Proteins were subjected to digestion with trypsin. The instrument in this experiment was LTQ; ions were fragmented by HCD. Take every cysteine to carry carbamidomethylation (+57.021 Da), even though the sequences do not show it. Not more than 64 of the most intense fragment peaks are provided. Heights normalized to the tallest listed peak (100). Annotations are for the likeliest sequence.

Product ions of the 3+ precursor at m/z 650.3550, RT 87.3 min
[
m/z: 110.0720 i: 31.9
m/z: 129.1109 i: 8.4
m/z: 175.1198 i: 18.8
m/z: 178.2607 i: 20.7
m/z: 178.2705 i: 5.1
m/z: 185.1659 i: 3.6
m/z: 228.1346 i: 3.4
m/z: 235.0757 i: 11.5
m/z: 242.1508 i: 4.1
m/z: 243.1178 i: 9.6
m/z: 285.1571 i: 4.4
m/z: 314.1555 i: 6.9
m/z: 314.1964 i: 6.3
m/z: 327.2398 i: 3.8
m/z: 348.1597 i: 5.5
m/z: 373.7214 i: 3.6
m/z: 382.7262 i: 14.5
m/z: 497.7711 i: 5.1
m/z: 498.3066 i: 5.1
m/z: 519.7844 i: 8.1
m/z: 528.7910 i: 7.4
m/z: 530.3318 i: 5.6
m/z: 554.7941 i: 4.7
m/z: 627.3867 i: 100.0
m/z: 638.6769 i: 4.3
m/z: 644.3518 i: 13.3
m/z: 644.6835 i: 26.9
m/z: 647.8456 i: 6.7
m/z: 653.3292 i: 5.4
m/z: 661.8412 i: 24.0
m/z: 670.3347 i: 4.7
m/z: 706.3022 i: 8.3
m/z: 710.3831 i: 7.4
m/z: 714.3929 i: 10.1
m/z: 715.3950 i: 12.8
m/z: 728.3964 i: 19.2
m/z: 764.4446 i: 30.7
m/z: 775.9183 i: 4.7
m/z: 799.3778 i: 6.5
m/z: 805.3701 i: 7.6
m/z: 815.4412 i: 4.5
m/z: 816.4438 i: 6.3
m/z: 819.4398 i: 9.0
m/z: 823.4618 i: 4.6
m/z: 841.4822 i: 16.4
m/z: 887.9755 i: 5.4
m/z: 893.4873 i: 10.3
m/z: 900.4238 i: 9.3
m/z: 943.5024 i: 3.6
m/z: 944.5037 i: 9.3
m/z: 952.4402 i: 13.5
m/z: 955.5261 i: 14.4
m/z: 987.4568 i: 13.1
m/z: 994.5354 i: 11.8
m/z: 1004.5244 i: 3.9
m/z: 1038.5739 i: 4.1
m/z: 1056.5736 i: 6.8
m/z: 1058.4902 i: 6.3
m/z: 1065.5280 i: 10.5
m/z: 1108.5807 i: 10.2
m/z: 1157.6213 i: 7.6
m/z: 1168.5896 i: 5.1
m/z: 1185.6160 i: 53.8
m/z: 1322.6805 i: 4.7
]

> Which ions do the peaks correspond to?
[(175.1198, "y1 +R"), (530.3318, "y4 +LLE"), (627.3867, "y5 +P"), (314.1964, "y5²⁺"), (764.4446, "y6 +H"), (382.7262, "y6²⁺"), (893.4873, "y7 +E"), (994.5354, "y8 +T"), (497.7711, "y8²⁺"), (1108.5807, "y9 +N"), (554.7941, "y9²⁺"), (498.3066, "b4"), (728.3964, "b6 +ET"), (841.4822, "b7 +L"), (955.5261, "b8 +N"), (1056.5736, "b9 +T"), (528.7910, "b9²⁺"), (1185.6160, "b10 +E"), (1322.6805, "b11 +H"), (661.8412, "b11²⁺"), (887.9755, "b15²⁺"), (373.7214, "y6-H2O²⁺"), (710.3831, "b6-H2O"), (519.7844, "b9-H2O²⁺"), (1168.5896, "b10-NH3"), (653.3292, "b11-NH3²⁺"), (1157.6213, "a10"), (644.3518, "p-H2O³⁺"), (644.6835, "p-NH3³⁺"), (228.1346, "internal LN"), (110.0720, "imm. H")]

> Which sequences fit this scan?
RVLEETLNTEHPLLER (prob. 99%)

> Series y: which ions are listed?
y1, y4, y5, y6, y7, y8 and y9.

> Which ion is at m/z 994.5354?
Peak at m/z 994.5354, assigned y8: the last 8 residues (TEHPLLER), charge 1+.

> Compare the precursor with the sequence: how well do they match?
Theory gives m/z 650.3532; the error is then +2.8 ppm.

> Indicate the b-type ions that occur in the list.
b4, b6, b7, b8, b9, b10, b11 and b15.